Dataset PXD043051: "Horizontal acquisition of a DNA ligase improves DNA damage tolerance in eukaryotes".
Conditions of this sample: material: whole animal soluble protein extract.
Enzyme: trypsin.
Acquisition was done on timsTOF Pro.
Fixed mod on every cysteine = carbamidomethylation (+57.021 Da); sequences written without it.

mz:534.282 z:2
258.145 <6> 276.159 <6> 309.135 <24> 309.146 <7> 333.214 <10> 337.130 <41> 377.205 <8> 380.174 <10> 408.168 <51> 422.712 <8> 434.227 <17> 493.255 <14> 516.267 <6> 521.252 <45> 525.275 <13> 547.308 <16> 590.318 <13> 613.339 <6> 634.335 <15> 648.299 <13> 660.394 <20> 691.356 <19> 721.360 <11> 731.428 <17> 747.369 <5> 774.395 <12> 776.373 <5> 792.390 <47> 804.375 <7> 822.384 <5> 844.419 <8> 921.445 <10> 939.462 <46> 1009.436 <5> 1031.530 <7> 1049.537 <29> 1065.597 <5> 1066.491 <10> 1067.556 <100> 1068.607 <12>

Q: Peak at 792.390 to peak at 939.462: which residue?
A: Delta = 147.072; match: phenylalanine (F) (residue mass 147.068).

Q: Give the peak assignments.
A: 1067.556 parent, 792.390 y7, 939.462 y8, 525.275 parent-H2O 2+, 590.318 y5, 774.395 y7-H2O, 721.360 y6, 333.214 y3, 921.445 b8, 804.375 b7-H2O, 822.384 b7

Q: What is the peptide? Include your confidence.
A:
* KFAMEQSVK - 0.99

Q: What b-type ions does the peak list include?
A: b7 and b8.

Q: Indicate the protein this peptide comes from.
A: RRM domain-containing protein (EDS130_LOCUS4280, A0A813RTE7, Adineta ricciae), residues 91 to 99; it is shared, with other genes numbering 14.